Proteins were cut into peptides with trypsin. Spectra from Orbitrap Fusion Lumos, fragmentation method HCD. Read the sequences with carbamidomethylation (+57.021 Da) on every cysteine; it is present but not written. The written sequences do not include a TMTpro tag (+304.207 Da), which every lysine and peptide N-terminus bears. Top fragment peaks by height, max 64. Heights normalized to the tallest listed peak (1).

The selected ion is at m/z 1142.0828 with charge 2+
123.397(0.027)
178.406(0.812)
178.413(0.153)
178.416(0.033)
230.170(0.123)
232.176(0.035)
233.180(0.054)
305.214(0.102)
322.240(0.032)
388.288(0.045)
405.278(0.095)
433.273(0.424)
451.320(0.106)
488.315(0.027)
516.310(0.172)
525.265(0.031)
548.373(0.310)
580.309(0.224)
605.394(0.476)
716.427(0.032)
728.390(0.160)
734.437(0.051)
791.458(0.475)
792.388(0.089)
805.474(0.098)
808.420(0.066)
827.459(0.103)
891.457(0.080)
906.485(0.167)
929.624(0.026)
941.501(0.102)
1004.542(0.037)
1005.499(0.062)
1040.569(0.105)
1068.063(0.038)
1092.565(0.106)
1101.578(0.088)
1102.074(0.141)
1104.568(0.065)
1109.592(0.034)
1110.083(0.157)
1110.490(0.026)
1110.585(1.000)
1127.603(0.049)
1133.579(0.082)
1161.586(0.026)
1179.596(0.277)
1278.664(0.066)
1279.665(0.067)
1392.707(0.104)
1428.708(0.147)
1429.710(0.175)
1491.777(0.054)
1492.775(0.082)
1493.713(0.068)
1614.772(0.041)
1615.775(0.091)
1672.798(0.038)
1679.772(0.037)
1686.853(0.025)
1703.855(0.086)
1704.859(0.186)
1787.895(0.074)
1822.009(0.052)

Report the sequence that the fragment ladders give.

The precursor m/z of 1142.0828 at charge 2+ translates to a neutral mass of 2282.151 Da.

The y series is read from the C-terminus and starts from water plus a proton (19.018):
y1 451.320: +432.302 = K(+304.21)
y2 548.373: +97.053 = P
y3 605.394: +57.021 = G
y4 734.437: +129.043 = E
y5 791.458: +57.021 = G
y6 906.485: +115.027 = D
y7 1092.565: +186.080 = W
y8 1179.596: +87.031 = S
y9 1278.664: +99.068 = V
y10 1392.707: +114.043 = N
y11 1491.777: +99.070 = V
y13 1703.855: +212.078 = a gap consistent with D + P
Delta (MH+ - last y): 579.30 = a gap consistent with M(+15.99) + Q, after taking off the terminal +304.21

b series, N-terminal end first, starting from the mass of a proton (1.007):
b1 433.273: +432.266 = Q with the terminal +304.21
b2 580.309: +147.036 = M(+15.99)
b4 792.388: +212.079 = a gap consistent with D + P
b5 891.457: +99.069 = V
b6 1005.499: +114.042 = N
b7 1104.568: +99.069 = V

Partial sequence: QM[Oxidation][gap 212.079]VNVSWDGEGPK.

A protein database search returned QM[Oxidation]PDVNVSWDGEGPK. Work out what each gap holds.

212.079 = PD (calculated 212.080)
Calculated mass 2282.150 Da; observed 2282.151 Da.

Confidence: 99%
Labelled peaks: 305.214 is cleaved tag, 405.278 is a1, 433.273 is b1, 451.320 is y1, 516.310 is b2-64, 525.265 is PDVNV internal, 548.373 is y2, 580.309 is b2, 605.394 is y3, 716.427 is y4-18, 728.390 is b4-64, 734.437 is y4, 791.458 is y5, 792.388 is b4, 827.459 is b5-64, 891.457 is b5, 906.485 is y6, 941.501 is b6-64, 1005.499 is b6, 1040.569 is b7-64, 1092.565 is y7, 1104.568 is b7, 1110.083 is p-64^2, 1127.603 is b8-64, 1133.579 is p-17^2, 1161.586 is y8-18, 1179.596 is y8, 1278.664 is y9, 1279.665 is y9+i, 1392.707 is y10, 1428.708 is b10-64, 1429.710 is b10-64+i, 1491.777 is y11, 1492.775 is y11+i, 1614.772 is b12-64, 1703.855 is y13